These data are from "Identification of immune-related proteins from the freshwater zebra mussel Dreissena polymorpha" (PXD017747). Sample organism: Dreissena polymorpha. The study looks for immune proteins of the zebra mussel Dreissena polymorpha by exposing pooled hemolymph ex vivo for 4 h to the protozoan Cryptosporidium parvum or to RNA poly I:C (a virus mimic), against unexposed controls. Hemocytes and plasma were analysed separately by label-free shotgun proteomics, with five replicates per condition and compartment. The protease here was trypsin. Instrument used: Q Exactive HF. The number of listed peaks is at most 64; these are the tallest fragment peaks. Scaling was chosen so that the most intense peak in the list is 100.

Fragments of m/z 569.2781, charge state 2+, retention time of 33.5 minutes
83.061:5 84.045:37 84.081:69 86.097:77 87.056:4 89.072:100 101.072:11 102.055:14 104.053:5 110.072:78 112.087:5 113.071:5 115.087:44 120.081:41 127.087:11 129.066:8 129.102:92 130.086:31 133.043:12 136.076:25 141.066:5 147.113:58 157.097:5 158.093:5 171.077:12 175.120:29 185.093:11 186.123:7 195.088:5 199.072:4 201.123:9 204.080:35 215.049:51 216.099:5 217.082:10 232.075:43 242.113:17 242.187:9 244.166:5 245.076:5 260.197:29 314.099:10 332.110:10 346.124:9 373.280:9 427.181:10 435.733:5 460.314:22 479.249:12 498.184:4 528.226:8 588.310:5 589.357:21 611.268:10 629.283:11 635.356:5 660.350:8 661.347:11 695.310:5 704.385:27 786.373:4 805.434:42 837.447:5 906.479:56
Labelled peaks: y1 (147.113); y2 (260.197); y3 (373.280); y4 (460.314); y5 (589.357); y6 (704.385); y7 (805.434); y8 (906.479); b2 (232.075); y1-H2O (129.102); y1-NH3 (130.086); y2-H2O (242.187); a2 (204.080); DES-H2O internal (314.099); DES internal (332.110); TDE internal (346.124); imm(E-H2O) (84.045); imm(K-NH3) (84.081); imm(L/I) (86.097); imm(E) (102.055); imm(C(cam)) (133.043)
Proposed peptides: {"AC(+57.02)TTDESLIK": "almost certain"}
Modifications: carbamidomethylation on C2 | Chemical formula: C46H80N12O19S | Theoretical neutral mass: 1136.5383 Da | Precursor error: +2.9 ppm | Matched intensity: 53% | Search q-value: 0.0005 | Observed mass: 1136.542 Da